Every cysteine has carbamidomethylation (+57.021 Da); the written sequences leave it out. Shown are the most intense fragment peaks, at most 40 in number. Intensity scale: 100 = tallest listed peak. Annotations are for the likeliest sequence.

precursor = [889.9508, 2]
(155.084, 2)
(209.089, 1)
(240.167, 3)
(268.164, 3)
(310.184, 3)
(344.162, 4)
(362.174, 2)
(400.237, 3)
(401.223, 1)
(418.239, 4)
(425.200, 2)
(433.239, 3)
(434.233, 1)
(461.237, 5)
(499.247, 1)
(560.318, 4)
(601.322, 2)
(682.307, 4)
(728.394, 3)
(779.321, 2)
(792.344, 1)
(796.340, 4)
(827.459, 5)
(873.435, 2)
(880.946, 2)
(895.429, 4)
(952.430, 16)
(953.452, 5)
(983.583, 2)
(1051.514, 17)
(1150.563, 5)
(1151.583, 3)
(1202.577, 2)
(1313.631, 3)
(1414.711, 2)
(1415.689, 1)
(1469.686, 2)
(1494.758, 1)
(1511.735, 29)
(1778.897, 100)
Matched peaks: 425.200 is y3 +DYK; 682.307 is y5 +EQ; 796.340 is y6 +N; 895.429 is y7 +V; 952.430 is y8 +G; 1051.514 is y9 +V; 1150.563 is y10 +V; 1313.631 is y11 +Y; 1414.711 is y12 +T; 1511.735 is y13 +P; 155.084 is b2 +GP; 268.164 is b3 +I; 728.394 is b7; 827.459 is b8 +V; 779.321 is y6-17; 240.167 is a3; 880.946 is p-18^2; 1778.897 is p; 461.237 is internal PTYV
Best match: GPIPTYVVGVNEQDYK (99%)
Mass error: -0.9 ppm | Matched intensity: 81% | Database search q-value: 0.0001 | Order taken from the database: G1-P2, E12-Q13, D14-K16

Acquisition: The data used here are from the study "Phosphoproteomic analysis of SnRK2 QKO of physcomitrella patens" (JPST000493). Proteins were digested with trypsin. Data acquired on TripleTOF 5600.